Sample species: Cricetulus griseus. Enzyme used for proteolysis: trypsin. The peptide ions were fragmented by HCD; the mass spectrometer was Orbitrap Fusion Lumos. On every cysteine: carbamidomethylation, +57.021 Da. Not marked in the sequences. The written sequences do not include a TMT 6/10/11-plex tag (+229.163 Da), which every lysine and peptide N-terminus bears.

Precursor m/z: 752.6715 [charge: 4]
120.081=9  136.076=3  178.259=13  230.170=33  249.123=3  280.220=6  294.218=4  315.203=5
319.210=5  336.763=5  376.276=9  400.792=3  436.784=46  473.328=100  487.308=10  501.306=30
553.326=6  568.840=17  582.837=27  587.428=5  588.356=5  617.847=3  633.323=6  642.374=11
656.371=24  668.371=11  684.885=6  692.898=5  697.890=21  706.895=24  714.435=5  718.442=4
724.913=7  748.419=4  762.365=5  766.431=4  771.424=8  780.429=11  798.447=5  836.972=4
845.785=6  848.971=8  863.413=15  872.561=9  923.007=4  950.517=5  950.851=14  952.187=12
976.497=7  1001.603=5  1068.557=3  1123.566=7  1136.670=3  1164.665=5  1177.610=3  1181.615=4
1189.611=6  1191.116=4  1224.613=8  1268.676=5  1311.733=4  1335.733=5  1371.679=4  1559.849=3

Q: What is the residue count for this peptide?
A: Its length is 17 residues.

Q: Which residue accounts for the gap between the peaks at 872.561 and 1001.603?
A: A residue mass of 129.043, that of glutamate (E), matches the observed gap of 129.042.

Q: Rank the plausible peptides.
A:
1) KIGDEYFTFITECKDPK - 0.99

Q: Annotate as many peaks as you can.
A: 120.081 [Imm-F]; 136.076 [Imm-Y]; 230.170 [tag ion]; 249.123 [internal FT]; 294.218 [b1²⁺]; 376.276 [y1]; 436.784 [b4²⁺]; 473.328 [y2]; 501.306 [b5²⁺]; 553.326 [y5²⁺]; 582.837 [b6²⁺]; 587.428 [b1]; 588.356 [y3]; 617.847 [y6²⁺]; 633.323 [internal CKD]; 656.371 [b7²⁺]; 668.371 [y7²⁺]; 697.890 [b8-H2O²⁺]; 706.895 [b8²⁺]; 724.913 [y8²⁺]; 748.419 [parent-NH3⁴⁺]; 762.365 [internal ECKD]; 771.424 [b9-H2O²⁺]; 780.429 [b9²⁺]; 798.447 [y9²⁺]; 836.972 [b10²⁺]; 845.785 [b15³⁺]; 848.971 [y10²⁺]; 872.561 [b4]; 1001.603 [b5]; 1068.557 [y13²⁺]; 1136.670 [a6]; 1164.665 [b6]; 1311.733 [b7]; 1335.733 [y7]; 1559.849 [b9]

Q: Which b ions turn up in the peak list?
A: b1, b4, b5, b6, b7, b8, b9, b10 and b15.